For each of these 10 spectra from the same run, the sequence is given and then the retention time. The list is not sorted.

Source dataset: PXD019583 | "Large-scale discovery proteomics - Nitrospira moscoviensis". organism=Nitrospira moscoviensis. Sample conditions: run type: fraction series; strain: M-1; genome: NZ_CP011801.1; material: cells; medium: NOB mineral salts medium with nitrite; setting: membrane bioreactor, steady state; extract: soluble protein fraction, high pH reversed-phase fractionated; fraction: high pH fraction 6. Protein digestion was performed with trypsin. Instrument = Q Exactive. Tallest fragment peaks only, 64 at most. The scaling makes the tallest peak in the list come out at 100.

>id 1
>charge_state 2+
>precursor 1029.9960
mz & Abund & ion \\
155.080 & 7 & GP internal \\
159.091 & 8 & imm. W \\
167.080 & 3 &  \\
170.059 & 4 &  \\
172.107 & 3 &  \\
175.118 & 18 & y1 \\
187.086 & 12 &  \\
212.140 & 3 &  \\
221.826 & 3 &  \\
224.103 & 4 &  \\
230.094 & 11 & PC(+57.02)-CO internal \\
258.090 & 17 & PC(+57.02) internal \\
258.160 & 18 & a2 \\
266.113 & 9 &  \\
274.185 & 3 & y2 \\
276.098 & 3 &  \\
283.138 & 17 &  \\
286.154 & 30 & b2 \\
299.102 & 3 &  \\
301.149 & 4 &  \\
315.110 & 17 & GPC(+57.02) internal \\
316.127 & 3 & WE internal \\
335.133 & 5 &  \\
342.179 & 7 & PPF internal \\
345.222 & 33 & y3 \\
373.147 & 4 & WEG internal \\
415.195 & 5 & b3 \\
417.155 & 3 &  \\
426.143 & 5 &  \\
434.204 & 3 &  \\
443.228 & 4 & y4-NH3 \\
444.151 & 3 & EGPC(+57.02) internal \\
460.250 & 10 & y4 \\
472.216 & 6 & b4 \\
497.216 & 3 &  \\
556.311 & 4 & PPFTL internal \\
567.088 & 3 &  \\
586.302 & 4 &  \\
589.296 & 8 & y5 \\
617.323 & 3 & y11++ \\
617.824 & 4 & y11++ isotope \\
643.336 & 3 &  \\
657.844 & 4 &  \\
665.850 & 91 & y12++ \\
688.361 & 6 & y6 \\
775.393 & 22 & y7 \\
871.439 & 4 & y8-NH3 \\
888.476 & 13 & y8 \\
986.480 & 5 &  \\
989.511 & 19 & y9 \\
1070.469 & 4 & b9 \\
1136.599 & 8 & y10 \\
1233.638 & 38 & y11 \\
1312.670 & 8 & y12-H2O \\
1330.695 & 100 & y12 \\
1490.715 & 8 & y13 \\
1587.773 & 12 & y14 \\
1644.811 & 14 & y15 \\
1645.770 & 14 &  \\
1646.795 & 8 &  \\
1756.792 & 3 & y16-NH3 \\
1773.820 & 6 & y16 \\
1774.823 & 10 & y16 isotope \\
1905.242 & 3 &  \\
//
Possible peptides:
* VWEGPC(+57.02)PPFTLSVEDAVR 99%
Retention time: 90.9 min

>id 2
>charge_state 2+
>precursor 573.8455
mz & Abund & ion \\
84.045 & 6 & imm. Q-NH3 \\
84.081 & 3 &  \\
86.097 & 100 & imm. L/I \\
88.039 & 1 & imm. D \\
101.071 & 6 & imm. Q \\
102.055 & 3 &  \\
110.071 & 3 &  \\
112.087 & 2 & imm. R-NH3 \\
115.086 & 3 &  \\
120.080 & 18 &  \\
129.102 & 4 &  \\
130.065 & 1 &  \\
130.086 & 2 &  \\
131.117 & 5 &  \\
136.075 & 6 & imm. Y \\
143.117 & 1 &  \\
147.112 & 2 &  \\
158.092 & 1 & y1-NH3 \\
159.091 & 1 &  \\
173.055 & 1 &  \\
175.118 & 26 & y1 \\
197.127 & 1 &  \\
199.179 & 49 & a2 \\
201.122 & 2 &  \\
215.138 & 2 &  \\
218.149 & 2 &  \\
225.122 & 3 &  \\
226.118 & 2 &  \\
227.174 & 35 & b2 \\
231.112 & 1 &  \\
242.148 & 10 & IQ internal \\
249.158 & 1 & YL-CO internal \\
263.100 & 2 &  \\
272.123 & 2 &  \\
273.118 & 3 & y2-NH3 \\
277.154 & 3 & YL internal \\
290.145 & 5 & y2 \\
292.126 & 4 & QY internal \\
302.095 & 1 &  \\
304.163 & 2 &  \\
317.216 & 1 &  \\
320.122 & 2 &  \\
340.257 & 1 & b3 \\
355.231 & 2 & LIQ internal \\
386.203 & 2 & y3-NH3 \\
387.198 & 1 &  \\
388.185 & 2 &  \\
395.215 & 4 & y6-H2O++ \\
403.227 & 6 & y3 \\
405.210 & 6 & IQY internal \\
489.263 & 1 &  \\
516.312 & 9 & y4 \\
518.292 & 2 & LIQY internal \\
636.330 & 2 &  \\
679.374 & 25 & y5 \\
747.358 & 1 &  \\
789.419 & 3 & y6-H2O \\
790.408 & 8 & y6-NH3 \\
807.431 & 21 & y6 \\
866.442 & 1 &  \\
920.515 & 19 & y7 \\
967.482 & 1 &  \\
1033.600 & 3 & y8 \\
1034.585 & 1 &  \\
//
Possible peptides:
* LLIQYLIDR 99%
Retention time: 83.4 min

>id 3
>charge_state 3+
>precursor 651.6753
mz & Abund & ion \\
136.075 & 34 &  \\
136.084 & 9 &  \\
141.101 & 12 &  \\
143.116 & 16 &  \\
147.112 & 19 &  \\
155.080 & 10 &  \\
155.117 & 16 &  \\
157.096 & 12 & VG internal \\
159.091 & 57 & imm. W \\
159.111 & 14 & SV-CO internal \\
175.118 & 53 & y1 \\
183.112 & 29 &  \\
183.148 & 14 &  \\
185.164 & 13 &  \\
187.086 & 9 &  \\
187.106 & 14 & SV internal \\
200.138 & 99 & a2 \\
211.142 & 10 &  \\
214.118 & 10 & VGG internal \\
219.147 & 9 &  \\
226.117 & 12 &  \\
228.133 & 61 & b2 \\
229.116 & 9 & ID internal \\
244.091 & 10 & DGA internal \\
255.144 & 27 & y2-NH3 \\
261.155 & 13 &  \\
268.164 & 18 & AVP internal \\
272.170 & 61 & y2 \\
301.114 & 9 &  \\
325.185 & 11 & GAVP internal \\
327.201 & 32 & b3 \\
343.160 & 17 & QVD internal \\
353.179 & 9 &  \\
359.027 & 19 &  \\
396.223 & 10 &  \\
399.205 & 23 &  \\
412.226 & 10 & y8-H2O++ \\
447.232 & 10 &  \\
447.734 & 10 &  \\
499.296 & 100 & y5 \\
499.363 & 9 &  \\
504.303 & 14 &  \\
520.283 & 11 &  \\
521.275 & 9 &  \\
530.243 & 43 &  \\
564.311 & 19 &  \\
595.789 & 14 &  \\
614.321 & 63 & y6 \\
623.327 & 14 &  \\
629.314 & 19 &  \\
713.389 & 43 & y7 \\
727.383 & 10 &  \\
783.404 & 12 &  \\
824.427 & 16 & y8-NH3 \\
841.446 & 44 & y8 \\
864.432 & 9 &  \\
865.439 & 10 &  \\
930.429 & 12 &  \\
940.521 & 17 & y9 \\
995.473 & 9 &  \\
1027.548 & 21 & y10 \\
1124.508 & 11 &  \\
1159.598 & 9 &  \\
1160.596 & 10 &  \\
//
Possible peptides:
* NLVGGIDAWSVQVDGAVPR 99%
Retention time: 88.7 min

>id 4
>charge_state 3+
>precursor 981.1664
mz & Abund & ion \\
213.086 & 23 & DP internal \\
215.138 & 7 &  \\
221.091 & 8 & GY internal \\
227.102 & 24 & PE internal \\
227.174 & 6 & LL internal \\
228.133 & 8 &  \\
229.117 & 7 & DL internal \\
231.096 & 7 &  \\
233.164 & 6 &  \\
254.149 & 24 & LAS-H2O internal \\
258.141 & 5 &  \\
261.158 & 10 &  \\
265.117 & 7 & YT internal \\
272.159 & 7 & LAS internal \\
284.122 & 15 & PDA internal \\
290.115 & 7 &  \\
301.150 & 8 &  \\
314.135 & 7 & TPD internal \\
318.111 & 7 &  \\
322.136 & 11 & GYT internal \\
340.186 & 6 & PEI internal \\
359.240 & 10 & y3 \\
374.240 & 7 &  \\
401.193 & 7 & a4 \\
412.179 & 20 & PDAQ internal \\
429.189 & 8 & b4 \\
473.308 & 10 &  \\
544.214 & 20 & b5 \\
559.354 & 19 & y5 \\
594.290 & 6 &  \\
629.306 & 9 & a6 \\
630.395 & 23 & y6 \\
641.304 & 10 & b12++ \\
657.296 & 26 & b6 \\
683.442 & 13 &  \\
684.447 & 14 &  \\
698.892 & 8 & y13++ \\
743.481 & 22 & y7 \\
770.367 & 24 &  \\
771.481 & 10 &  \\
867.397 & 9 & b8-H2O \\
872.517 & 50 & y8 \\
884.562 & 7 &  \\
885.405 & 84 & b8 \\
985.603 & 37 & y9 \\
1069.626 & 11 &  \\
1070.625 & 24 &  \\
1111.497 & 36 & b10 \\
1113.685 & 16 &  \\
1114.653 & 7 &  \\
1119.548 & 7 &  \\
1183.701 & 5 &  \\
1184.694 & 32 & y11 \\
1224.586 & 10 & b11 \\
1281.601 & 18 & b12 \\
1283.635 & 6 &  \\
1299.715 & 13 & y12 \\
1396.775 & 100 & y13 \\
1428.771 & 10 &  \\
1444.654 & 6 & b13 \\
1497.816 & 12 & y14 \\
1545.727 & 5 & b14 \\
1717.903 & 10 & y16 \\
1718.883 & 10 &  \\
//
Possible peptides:
* AGYHDLLDPEIGYTPDAQIELASIALR 99%
Retention time: 101.5 min

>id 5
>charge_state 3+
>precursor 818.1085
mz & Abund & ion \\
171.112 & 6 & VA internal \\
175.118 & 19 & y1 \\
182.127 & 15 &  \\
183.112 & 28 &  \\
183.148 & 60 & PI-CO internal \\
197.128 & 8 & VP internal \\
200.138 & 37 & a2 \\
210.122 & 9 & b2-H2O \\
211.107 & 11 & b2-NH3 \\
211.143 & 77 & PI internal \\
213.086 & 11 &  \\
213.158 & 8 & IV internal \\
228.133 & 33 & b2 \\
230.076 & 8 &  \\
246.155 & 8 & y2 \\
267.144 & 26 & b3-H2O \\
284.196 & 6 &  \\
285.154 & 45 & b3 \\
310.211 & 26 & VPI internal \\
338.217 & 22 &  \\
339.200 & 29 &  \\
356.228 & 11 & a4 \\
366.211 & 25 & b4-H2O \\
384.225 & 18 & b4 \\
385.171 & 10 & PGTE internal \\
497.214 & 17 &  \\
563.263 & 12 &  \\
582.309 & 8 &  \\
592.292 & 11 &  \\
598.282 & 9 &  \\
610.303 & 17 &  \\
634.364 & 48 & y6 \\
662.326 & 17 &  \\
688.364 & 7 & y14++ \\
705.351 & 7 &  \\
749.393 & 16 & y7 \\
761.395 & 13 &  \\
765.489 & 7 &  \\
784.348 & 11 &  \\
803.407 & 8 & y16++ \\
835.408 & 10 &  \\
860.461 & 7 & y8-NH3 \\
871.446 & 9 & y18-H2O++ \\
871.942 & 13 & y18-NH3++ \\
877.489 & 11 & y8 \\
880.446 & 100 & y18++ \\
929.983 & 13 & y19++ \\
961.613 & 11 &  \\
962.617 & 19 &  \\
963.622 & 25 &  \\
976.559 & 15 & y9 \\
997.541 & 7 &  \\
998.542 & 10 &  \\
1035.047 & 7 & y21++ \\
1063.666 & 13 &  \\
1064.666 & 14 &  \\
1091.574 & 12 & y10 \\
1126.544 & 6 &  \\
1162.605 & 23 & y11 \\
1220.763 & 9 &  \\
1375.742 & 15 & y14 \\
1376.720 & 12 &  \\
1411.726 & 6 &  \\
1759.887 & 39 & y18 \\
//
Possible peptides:
* QVGVPIVPGTEGGVADVKDGLAFAR 99%
Retention time: 81.1 min

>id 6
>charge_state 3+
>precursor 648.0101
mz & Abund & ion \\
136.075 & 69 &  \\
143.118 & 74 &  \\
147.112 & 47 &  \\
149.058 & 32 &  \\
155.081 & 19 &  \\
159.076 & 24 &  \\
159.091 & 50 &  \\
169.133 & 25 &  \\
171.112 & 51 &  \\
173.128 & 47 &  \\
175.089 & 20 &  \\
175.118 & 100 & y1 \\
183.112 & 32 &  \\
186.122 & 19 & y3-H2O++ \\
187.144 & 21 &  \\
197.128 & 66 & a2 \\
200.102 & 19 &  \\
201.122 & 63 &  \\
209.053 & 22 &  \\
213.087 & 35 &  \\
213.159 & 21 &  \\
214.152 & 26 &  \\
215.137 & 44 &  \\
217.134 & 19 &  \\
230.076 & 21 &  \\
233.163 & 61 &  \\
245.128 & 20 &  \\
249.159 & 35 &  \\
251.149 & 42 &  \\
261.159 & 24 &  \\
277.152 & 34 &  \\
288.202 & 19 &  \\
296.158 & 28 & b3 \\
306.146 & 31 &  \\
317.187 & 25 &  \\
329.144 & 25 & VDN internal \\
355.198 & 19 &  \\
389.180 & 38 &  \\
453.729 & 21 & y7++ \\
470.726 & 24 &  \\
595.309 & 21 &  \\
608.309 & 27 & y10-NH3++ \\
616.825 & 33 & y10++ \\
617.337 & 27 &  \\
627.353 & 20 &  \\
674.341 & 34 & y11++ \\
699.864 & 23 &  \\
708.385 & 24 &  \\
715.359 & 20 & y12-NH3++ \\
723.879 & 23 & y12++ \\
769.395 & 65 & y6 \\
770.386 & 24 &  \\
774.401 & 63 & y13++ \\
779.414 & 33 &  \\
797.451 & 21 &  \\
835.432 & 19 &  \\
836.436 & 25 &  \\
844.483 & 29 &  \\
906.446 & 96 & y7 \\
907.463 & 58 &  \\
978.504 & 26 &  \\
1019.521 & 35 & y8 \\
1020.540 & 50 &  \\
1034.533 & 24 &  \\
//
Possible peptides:
* (-17.03)-QIAVTVDNVLHHQDLTR 99%
Retention time: 77.1 min

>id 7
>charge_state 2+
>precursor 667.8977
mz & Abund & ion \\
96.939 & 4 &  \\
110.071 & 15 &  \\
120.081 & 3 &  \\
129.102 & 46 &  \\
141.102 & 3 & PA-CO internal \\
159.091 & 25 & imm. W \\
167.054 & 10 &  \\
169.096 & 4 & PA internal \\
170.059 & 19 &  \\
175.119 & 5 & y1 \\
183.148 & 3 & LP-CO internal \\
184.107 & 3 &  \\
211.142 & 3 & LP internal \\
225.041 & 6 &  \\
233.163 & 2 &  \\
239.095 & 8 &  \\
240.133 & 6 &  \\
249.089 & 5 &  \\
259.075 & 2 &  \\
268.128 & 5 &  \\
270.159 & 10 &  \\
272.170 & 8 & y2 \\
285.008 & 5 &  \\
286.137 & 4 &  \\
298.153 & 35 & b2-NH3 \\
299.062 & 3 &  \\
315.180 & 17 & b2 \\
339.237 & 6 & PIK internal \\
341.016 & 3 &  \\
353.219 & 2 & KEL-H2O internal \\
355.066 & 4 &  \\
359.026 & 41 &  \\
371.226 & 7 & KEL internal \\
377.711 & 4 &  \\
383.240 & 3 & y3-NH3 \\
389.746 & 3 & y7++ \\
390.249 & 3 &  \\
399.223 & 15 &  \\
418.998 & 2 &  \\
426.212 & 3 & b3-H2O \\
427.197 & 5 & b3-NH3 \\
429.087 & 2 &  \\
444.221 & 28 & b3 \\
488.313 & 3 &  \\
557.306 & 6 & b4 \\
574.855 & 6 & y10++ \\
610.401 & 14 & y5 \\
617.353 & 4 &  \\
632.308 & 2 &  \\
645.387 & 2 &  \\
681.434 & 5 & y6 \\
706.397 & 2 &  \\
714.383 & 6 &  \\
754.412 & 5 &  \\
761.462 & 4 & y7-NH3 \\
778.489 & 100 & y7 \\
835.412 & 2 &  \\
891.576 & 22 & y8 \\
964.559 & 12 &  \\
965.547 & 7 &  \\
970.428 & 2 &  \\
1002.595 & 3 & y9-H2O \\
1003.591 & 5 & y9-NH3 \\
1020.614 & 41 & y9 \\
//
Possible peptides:
* WKELPAPIKPR 99%
Retention time: 33.3 min

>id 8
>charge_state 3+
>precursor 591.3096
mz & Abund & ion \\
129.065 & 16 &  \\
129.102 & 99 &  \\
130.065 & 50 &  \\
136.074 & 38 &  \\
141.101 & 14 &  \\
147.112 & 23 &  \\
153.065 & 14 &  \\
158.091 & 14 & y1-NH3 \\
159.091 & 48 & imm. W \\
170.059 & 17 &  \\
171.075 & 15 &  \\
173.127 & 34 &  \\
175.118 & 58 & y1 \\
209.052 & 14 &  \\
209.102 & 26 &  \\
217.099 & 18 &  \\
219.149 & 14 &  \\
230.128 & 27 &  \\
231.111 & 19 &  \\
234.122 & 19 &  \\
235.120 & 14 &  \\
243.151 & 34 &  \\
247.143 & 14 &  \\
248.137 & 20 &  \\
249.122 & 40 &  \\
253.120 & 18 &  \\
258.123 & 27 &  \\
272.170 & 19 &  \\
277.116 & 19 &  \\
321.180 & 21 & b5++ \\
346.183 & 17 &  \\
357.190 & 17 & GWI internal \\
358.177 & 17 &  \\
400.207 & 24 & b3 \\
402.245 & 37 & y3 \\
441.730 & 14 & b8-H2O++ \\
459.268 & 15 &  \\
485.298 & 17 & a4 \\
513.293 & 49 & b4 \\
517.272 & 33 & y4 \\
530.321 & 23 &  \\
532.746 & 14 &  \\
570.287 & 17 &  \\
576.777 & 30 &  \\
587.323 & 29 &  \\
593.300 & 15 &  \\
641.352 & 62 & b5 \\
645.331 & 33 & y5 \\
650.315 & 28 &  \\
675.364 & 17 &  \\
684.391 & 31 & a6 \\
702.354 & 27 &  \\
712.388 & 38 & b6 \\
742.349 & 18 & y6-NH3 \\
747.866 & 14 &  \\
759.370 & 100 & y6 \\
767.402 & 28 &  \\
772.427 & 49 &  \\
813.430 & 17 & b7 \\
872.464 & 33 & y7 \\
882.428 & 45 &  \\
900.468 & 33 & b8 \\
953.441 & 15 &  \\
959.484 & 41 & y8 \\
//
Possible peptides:
* RGWIQATSINQDNIR 99%
Probable second peptide in the scan: QFVVFAQNHDQIGNR (3+, m/z 591.63): 346.183 -> y3, 459.268 -> y4, 587.323 -> y5, 702.354 -> y6
Retention time: 48.4 min

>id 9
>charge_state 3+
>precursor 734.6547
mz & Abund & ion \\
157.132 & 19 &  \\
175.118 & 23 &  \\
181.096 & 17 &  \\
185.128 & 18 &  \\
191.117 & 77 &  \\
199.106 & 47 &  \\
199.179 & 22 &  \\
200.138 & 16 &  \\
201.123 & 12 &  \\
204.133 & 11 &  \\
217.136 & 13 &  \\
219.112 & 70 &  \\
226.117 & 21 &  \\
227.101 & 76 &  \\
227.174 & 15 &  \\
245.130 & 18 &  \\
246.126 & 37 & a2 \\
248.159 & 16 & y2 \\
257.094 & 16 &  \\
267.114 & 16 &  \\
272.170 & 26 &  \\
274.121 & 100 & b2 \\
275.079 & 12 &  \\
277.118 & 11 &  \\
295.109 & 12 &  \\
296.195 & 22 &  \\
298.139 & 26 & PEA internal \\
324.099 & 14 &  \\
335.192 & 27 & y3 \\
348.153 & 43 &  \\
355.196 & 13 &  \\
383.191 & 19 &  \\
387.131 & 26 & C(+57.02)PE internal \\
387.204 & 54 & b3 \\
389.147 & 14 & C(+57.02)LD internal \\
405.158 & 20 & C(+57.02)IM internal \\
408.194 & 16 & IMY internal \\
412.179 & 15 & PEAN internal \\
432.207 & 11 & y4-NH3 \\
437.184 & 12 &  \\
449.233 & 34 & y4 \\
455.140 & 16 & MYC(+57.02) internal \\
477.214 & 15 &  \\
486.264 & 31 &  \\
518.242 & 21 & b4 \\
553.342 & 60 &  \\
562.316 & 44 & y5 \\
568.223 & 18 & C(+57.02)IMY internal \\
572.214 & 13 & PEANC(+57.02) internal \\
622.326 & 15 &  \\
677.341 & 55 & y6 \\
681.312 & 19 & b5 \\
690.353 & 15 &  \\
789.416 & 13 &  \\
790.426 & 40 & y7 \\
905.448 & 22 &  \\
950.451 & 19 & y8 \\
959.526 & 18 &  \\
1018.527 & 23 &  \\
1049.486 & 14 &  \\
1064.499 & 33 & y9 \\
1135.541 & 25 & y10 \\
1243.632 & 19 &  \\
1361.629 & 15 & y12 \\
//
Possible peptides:
* LC(+57.02)IMYC(+57.02)PEANC(+57.02)LDLNSTK 90%
Retention time: 78.5 min

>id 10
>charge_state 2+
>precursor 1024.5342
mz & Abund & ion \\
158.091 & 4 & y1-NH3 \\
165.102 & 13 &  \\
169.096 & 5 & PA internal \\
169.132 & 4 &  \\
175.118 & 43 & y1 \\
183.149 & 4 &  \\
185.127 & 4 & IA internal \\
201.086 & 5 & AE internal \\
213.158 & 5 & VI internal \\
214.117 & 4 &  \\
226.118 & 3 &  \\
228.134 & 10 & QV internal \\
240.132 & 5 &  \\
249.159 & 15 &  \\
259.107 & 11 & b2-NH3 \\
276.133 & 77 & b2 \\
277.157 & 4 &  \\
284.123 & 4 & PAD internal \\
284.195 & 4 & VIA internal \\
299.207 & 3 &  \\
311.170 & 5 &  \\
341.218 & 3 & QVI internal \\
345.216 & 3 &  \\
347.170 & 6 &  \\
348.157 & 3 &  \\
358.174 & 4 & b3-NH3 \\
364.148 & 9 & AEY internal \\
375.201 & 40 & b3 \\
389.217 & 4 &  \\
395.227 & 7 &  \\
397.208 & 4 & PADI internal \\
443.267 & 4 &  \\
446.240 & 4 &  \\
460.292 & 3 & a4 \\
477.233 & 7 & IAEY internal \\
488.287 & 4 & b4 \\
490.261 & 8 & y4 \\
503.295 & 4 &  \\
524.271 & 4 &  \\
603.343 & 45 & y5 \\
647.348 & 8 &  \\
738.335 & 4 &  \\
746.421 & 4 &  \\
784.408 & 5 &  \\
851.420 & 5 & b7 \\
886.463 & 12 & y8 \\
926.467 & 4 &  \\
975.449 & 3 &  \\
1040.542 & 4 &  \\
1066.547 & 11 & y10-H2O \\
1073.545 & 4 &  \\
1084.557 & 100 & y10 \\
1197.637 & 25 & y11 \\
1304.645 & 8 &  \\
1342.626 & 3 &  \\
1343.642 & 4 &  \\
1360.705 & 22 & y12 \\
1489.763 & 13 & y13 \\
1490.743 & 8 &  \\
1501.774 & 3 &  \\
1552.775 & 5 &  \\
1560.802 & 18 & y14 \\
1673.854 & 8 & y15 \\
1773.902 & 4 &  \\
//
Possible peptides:
* FQVIAEYLPTPADISIDR 99%
Retention time: 97.4 min